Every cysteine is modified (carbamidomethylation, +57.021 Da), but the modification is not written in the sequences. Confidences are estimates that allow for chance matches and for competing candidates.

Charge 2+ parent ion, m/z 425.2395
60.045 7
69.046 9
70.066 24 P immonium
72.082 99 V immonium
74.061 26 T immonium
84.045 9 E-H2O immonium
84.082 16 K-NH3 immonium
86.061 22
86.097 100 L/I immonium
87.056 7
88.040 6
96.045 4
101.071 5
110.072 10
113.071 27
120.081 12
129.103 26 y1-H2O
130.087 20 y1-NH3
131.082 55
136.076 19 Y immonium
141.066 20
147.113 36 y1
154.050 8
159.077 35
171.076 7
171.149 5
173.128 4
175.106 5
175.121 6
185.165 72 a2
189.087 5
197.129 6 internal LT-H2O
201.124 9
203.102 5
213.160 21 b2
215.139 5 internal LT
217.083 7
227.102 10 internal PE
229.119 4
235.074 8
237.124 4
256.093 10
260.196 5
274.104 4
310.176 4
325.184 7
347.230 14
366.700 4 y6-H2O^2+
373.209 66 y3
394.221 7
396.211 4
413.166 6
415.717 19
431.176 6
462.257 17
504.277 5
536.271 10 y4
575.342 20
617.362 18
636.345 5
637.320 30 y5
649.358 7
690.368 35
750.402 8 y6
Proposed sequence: VLTYPEK, very high
Modifications: none
Molecular formula: C40H64N8O12
Mass error: +0.1 ppm
Intensity explained: 55%
Bonds covered: 5 of 6
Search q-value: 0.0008
Source protein: DNA-directed RNA polymerase III subunit RPC1 (RPO31, P04051)
Protein's organism: Saccharomyces cerevisiae
Residues the ladder does not order: P5-E6

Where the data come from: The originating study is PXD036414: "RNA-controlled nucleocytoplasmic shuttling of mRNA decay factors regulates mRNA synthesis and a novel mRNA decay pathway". The sample material stems from Saccharomyces cerevisiae. Sample details: treatment: anti-FLAG pull-down (bait Xrn1-FLAG); extract: SDS-PAGE in-gel tryptic digest. Enzyme: trypsin. Peptides were fragmented with HCD and the spectra were recorded on Q Exactive.